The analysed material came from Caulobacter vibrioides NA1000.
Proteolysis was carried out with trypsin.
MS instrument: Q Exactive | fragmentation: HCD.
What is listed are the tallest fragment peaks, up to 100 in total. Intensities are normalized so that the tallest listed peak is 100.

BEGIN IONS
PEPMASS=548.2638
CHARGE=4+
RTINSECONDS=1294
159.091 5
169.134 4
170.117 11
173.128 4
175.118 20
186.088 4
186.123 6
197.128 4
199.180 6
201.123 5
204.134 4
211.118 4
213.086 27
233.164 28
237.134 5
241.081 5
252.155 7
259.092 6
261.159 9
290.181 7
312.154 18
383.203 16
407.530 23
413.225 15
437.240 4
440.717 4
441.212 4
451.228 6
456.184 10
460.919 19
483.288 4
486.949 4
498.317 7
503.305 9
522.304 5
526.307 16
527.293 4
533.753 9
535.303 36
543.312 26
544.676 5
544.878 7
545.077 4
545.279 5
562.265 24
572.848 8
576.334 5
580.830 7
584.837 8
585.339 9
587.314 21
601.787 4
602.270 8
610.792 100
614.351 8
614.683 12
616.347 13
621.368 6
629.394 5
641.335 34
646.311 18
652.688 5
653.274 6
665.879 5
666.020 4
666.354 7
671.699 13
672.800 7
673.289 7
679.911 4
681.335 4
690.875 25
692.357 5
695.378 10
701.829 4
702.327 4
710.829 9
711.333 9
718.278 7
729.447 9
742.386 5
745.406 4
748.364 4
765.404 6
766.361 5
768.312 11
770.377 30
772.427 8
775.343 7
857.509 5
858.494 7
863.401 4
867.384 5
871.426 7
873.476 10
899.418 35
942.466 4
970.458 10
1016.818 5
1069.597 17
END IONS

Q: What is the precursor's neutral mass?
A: The expression (m/z − 1.00728) × 4 evaluates to 2189.026 Da.

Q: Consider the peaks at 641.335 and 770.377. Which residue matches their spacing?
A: Here the gap is 129.042, a match for glutamate (E) with its residue mass of 129.043.

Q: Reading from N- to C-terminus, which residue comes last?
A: R = arginine.

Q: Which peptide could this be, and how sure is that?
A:
* ARANLDEEAPGWDFDATRR	99%

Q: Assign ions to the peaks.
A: y1 at 175.118; y4 at 503.305; y4²⁺ at 252.155; y6 at 765.404; y6²⁺ at 383.203; y7²⁺ at 440.717; y8²⁺ at 533.753; y9²⁺ at 562.265; y10²⁺ at 610.792; y10³⁺ at 407.530; y11²⁺ at 646.311; y12²⁺ at 710.829; b4 at 413.225; b5 at 526.307; b6 at 641.335; b7 at 770.377; b8 at 899.418; b9 at 970.458; y6-NH3 at 748.364; y7-NH3 at 863.401; y10-H2O²⁺ at 601.787; y12-H2O²⁺ at 701.829; b2-NH3 at 211.118; b8-H2O²⁺ at 441.212; a7 at 742.386; a8 at 871.426; a9 at 942.466; AN internal at 186.088; EE-H2O internal at 241.081; EE internal at 259.092; PGWD internal at 456.184; PGWDFD internal at 718.278; immonium W at 159.091; y12-H2O²⁺ iso1 at 702.327; y12²⁺ iso1 at 711.333

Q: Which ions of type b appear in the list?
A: b4, b5, b6, b7, b8 and b9.

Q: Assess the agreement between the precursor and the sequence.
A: m/z calculated: 548.2635. Resulting error: +0.5 ppm.